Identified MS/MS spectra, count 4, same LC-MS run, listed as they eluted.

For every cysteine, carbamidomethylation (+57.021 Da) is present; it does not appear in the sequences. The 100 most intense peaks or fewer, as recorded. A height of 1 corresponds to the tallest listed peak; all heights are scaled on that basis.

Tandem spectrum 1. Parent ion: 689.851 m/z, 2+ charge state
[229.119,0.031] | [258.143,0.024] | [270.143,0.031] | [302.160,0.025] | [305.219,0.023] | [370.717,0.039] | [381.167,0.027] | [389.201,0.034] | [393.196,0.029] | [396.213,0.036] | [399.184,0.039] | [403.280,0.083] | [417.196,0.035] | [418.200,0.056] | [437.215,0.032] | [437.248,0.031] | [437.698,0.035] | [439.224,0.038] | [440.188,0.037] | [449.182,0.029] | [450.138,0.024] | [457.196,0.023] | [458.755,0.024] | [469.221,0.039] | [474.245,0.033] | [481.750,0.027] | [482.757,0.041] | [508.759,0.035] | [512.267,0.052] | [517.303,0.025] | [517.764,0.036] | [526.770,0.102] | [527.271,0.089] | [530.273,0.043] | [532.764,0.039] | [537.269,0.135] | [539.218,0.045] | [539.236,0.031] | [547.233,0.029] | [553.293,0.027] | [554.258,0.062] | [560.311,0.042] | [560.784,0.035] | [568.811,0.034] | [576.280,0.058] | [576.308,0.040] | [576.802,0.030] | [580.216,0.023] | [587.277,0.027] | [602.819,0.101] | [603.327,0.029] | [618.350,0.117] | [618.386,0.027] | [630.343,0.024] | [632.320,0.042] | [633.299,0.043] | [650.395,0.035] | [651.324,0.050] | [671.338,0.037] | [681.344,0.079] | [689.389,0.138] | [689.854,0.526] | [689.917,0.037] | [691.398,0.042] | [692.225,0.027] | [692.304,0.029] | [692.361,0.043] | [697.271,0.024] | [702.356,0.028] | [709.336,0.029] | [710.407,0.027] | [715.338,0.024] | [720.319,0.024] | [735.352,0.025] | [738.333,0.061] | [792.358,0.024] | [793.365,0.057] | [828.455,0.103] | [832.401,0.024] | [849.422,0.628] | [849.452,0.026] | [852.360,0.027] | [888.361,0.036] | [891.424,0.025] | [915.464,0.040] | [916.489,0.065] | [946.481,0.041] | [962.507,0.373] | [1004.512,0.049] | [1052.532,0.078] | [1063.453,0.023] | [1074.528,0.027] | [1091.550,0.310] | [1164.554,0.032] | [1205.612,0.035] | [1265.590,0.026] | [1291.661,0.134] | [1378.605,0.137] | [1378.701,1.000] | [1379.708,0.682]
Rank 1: SSLEICATDVKR
Probability: 99%
Modifications: only the fixed ones | Residues the ladder does not order: C6-A7, D9-R12
Peak annotations: 270.143 [b3-18] | 389.201 [a4] | 399.184 [b4-18] | 417.196 [b4] | 481.750 [y8^2] | 512.267 [b5-18] | 517.303 [y4] | 530.273 [b5] | 537.269 [y9-18^2] | 602.819 [y10^2] | 618.350 [y5] | 681.344 [precursor-17^2] | 689.854 [precursor^2] | 832.401 [y7-17] | 849.422 [y7] | 962.507 [y8] | 1074.528 [y9-17] | 1091.550 [y9] | 1291.661 [y11] | 1378.701 [precursor] | 1379.708 [precursor M+1]

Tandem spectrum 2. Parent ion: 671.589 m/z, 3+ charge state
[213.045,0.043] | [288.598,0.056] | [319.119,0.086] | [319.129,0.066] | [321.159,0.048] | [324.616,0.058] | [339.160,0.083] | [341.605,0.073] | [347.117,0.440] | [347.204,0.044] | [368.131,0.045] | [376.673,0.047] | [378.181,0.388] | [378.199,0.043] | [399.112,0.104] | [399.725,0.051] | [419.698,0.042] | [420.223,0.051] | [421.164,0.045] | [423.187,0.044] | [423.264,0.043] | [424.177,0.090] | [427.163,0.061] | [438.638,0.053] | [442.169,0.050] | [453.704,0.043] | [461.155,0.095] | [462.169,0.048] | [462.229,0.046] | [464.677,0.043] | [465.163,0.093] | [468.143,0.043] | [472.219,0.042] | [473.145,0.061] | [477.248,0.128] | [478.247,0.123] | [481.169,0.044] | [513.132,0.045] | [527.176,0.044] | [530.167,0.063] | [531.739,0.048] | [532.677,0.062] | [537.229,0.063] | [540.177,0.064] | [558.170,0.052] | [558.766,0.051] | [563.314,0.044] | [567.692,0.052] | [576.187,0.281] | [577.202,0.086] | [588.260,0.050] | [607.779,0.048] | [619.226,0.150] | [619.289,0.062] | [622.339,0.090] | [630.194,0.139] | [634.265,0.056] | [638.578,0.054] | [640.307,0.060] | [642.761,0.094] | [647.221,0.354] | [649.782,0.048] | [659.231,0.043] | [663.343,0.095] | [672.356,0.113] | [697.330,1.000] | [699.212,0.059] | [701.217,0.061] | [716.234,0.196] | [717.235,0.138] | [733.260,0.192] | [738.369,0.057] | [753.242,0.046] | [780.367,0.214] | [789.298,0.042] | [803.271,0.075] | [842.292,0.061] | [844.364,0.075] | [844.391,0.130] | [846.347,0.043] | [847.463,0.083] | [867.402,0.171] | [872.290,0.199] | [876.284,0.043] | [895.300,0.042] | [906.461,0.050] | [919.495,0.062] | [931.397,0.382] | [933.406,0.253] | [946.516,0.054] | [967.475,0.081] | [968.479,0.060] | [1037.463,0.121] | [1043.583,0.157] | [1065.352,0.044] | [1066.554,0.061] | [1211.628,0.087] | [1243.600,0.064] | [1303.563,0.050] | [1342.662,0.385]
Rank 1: CWNDASCSTSM[+15.9949]GYVCAK
Probability: 99%
Modifications: oxidation on M11 | Residues the ladder does not order: C1-W2, S6-T9, C15-K17
Peak annotations: 319.119 [a2] | 347.117 [b2] | 378.181 [y3] | 461.155 [b3] | 477.248 [y4] | 558.170 [b4-18] | 576.187 [b4] | 619.226 [a5] | 630.194 [b5-17] | 640.307 [y5] | 647.221 [b5] | 697.330 [y6] | 716.234 [b6-18] | 717.235 [b6-18 M+1] | 780.367 [y7-64] | 844.364 [y7] | 867.402 [y8-64] | 876.284 [b7-18] | 931.397 [y8] | 1065.352 [b9-17]

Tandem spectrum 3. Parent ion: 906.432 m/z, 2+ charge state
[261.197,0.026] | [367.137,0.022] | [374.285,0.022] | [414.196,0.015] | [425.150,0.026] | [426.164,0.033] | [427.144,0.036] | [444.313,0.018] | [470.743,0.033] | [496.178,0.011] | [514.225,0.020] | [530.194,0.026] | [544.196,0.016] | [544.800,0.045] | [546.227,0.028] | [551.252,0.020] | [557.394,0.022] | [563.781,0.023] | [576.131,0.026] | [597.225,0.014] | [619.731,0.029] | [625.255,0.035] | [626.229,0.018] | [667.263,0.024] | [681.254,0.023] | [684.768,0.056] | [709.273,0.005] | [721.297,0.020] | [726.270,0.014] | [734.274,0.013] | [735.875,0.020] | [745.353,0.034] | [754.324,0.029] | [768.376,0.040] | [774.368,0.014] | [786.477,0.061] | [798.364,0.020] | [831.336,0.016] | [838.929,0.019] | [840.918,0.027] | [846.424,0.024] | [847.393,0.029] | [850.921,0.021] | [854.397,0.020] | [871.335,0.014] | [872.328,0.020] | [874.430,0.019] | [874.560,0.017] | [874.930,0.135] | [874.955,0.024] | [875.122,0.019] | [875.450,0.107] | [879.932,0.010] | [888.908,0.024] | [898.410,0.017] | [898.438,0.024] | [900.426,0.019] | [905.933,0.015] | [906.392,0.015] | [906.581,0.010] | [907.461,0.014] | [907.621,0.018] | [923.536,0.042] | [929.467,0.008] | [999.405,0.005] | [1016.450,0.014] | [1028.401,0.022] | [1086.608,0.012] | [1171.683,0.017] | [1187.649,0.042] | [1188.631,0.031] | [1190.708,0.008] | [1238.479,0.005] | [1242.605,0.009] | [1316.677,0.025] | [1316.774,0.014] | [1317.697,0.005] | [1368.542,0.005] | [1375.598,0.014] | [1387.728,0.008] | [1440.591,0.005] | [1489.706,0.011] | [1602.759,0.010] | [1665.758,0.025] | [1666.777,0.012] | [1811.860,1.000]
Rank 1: NYM[+15.9949]AETYHNDIALIK
Probability: 90%
Modifications: oxidation on M3 | Residues the ladder does not order: N1-M3, N9-D10, A12-I14
Peak annotations: 425.150 [b3] | 444.313 [y4] | 496.178 [b4] | 557.394 [y5] | 619.731 [b10-17^2] | 684.768 [b11^2] | 726.270 [b6] | 786.477 [y7] | 871.335 [b7-18] | 872.328 [b7-17] | 874.430 [precursor-64^2] | 923.536 [y8] | 1086.608 [y9] | 1187.649 [y10] | 1316.677 [y11] | 1368.542 [b11] | 1387.728 [y12] | 1665.758 [b14] | 1811.860 [precursor]

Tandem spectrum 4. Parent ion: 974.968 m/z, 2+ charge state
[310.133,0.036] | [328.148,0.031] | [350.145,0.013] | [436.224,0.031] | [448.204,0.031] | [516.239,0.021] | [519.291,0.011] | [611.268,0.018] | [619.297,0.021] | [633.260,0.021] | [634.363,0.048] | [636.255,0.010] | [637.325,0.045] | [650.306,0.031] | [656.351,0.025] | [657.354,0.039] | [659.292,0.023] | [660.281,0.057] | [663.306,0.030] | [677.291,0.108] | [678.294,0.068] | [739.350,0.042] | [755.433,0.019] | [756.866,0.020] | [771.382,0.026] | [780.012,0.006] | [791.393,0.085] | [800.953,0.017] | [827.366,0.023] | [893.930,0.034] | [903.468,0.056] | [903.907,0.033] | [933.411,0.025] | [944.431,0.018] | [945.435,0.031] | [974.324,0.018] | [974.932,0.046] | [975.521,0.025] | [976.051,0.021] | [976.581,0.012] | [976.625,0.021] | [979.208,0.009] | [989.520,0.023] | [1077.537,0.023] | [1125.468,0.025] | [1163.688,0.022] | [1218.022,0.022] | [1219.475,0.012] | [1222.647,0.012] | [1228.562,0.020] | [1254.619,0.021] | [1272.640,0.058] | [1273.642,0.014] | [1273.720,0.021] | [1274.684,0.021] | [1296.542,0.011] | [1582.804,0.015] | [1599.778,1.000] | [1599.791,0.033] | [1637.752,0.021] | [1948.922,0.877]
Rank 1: YWPTEPGEYAVHVLCK
Probability: 90%
Modifications: only the fixed ones | Residues the ladder does not order: Y1-W2, P3-E5, P6-E8, Y9-V11, V13-K16
Peak annotations: 328.148 [PTE internal] | 350.145 [b2] | 519.291 [y4] | 611.268 [PTEPGE internal] | 656.351 [y5] | 677.291 [b5] | 678.294 [b5 M+1] | 791.393 [y14-18^2] | 989.520 [y8] | 1254.619 [y11-18] | 1272.640 [y11] | 1273.642 [y11 M+1] | 1599.778 [y14] | 1948.922 [precursor]

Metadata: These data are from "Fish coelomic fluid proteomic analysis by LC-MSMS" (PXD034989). The proteins underwent trypsin digestion. Instrument = timsTOF Pro.